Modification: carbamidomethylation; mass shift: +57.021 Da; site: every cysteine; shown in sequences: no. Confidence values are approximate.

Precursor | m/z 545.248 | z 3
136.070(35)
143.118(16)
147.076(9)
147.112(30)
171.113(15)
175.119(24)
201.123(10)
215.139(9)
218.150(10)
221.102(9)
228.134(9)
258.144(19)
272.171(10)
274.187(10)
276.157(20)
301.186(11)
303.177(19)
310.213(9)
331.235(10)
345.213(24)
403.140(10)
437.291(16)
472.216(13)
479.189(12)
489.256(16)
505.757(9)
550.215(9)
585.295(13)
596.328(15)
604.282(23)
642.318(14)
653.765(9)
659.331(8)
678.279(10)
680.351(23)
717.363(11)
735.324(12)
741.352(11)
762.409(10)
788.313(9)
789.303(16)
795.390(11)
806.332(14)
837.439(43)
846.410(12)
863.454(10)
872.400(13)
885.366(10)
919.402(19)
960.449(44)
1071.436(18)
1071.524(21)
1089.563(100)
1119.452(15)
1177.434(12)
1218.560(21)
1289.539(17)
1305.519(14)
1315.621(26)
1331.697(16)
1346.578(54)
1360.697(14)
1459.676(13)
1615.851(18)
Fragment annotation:
147.11 y1 +K
276.16 y2 +E
735.32 y6
872.40 y7 +H
1119.45 y9 +SC
1289.54 y11 +GL
1346.58 y12 +G
1459.68 y13 +L
258.14 y2-H2O
147.08 a2
Likeliest peptide: SSLGGLSCHCIADEK 0.99
Modifications: only the fixed ones; Molecular formula: C65H108N20O25S2; Theoretical neutral mass: 1632.7236 Da; Intensity explained: 18%; Bonds covered: 8 of 14; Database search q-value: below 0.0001; Order not shown by the fragments: G5-L6, S7-C8, C10-D13
Probable second peptide in the scan: ERDAIGQTYQAVGPK [z=3] - y3 301.19, b4 472.22, b5 585.30, b6 642.32, y7 762.41, y8 863.45

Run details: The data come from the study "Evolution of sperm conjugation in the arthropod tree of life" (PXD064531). Conditions of this sample: organism: Cuerna striata; material: spermatostyles (pooled from several males); extract: SDS-PAGE gel slice, in-gel tryptic digest; fraction: gel slice 3. The proteins underwent trypsin digestion. Acquisition instrument: Orbitrap Fusion Lumos.